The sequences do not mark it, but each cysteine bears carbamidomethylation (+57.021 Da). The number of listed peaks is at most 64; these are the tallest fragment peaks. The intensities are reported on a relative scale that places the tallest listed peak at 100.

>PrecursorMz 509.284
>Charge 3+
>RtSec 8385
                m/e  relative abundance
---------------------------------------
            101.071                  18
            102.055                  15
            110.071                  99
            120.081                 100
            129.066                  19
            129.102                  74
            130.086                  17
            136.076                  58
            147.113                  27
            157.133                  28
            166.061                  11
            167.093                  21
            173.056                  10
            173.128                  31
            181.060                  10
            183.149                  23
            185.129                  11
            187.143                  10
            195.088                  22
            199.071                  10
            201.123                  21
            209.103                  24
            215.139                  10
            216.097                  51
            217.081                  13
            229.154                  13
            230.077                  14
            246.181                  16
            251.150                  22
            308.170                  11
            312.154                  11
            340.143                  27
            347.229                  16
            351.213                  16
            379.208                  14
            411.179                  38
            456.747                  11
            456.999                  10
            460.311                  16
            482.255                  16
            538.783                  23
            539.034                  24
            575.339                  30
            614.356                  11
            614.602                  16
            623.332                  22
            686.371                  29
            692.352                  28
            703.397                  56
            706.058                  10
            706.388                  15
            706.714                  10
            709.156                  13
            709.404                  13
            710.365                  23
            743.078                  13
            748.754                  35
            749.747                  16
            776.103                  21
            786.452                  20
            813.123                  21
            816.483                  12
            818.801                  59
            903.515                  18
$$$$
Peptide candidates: {"AHMAVLSIQDLTVK": 0.99}
Mods: none | Chemical formula: C67H116N18O20S | Calculated mass: 1524.8334 Da | Matched intensity: 40% | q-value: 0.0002 | Organism: Homo sapiens | Order not shown by the fragments: A1-H2, V5-L6
Identified fragments:
147.113,y1
246.181,y2
347.229,y3
460.311,y4
575.339,y5
703.397,y6
816.483,y7
903.515,y8
209.103,b2
340.143,b3
411.179,b4
623.332,b6
710.365,b7
129.102,y1-18
130.086,y1-17
229.154,y2-17
686.371,y6-17
692.352,b7-18
101.071,Q immonium
110.071,H immonium

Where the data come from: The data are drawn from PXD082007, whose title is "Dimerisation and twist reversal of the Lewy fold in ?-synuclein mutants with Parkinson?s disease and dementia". organism=Homo sapiens. The protease here was trypsin. Fragmentation by HCD.